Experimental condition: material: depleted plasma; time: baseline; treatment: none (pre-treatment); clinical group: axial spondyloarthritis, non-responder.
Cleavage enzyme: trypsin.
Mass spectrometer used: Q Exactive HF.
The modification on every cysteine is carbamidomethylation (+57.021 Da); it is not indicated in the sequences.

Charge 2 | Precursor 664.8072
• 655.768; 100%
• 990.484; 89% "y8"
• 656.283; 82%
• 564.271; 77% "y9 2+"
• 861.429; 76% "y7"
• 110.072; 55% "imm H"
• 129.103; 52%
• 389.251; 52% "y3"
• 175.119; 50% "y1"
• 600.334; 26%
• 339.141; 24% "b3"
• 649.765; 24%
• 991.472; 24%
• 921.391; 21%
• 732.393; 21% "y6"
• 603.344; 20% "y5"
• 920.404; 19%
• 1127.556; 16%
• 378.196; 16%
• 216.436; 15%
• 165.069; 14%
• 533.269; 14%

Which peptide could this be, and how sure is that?
#1 SNHEEEVN[Deamidated]TLR - 0.99